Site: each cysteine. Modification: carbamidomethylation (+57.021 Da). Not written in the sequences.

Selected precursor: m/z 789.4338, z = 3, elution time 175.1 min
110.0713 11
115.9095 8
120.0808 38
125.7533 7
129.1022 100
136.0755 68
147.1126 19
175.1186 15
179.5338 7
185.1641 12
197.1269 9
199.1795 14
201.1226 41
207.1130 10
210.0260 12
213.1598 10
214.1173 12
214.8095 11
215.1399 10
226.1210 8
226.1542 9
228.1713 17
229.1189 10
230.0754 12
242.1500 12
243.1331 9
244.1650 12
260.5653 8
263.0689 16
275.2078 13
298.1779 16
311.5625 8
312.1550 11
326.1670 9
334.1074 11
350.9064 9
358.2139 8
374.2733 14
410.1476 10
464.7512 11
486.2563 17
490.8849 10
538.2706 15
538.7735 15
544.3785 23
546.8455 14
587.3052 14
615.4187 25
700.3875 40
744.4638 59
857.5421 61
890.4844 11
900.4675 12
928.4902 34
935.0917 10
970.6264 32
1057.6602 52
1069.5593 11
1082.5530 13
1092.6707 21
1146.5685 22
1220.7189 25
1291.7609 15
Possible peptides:
1. DLKETILDM[Oxidation]AYSLIEAGIVKK (near certain, 99%)
Modifications: oxidation on M9; Monoisotopic mass: 2365.2815 Da; Precursor mass error: -0.8 ppm; Explained intensity: 69%; Neutral mass: 2365.280 Da; Order not shown by the fragments: D1-L2, K3-E4, L7-D8, G17-I18
Interpreted peaks:
129.1022: y1-H2O
136.0755: immonium Y
147.1126: y1
185.1641: int(IV-CO)
197.1269: int(TI-H2O)
201.1226: a2
213.1598: int(IV)
215.1399: int(TI)
228.1713: int(VK)
229.1189: b2
242.1500: int(AGI)
243.1331: int(IE)
263.0689: int(DM[Oxidation])
275.2078: y2
334.1074: int(DM[Oxidation]A)
374.2733: y3
464.7512: b8++
486.2563: b4
538.2706: b9++
538.7735: b9++ isotope
544.3785: y5
587.3052: b5
615.4187: y6
700.3875: b6
744.4638: y7
857.5421: y8
928.4902: b8
970.6264: y9
1057.6602: y10
1146.5685: b10
1220.7189: y11
1291.7609: y12

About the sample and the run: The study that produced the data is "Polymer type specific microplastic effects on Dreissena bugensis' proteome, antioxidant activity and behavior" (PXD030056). Species of origin: Dreissena rostriformis bugensis. Digestion was done with trypsin. For these measurements the instrument was Q Exactive HF-X.